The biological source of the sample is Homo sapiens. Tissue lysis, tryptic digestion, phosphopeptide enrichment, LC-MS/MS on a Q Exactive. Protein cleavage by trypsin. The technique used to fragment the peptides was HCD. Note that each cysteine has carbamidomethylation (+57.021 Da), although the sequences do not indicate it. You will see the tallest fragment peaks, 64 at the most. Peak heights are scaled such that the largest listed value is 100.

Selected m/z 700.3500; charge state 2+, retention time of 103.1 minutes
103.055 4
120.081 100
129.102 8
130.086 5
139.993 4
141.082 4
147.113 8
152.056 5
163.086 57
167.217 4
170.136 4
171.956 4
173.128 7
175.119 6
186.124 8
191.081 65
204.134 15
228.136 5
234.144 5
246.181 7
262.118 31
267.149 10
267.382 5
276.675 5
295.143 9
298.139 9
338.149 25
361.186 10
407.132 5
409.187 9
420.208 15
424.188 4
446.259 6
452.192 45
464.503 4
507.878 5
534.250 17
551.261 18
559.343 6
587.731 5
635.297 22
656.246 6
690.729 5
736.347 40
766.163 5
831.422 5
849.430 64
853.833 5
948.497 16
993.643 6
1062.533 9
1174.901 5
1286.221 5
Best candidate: (+43.01)-FFNVLTTNTDGK
Posterior probability: 99%
Modifications: carbamylation on the N-terminus | Precursor mass error: +5.4 ppm | Share of listed intensity explained: 77% | Backbone bonds with an ion: 10 of 11 | Protein: Gamma-glutamyl hydrolase (GGH, Q92820) | Protein's organism: Homo sapiens | Measured neutral mass: 1398.685 Da
Assigned peaks: 147.113 [y1]; 204.134 [y2]; 420.208 [y4]; 534.250 [y5]; 635.297 [y6]; 736.347 [y7]; 849.430 [y8]; 948.497 [y9]; 1062.533 [y10]; 191.081 [b1]; 338.149 [b2]; 452.192 [b3]; 551.261 [b4]; 129.102 [y1-H2O]; 130.086 [y1-NH3]; 186.124 [y2-H2O]; 831.422 [y8-H2O]; 163.086 [a1]; 262.118 [int(FN)]; 361.186 [int(FNV)]; 120.081 [imm. F]